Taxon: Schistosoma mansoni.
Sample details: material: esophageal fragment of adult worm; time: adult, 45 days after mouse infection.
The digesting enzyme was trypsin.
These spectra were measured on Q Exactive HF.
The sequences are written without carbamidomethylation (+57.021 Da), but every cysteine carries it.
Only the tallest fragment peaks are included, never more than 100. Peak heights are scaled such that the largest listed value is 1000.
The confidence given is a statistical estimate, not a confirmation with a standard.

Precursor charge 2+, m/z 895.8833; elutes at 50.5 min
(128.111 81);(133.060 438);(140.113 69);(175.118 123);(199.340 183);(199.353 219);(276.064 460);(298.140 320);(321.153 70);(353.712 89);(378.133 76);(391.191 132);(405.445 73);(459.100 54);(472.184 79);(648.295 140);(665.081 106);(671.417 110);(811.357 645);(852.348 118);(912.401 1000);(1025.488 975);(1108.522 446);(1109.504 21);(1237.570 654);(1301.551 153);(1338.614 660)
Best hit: DCLTEM(ox)LTYQESER
Estimated probability: 99%
Modified residues: oxidation on M6 | Calculated monoisotopic mass: 1789.7499 Da | Precursor error: +1.2 ppm | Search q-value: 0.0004 | Protein's organism: Schistosoma mansoni | Neutral mass: 1789.752 Da
What each peak is: 912.401 y(7); 1025.488 y(8); 1338.614 y(11)-CH4SO; 1237.570 y(10)-CH4SO; 811.357 y(6); 276.064 b(2); 1108.522 y(9)-CH4SO; 1301.551 y(10); 648.295 y(5); 391.191 y(3); 175.118 y(1); 472.184 b(4)-H2O; 378.133 internal TEM(ox)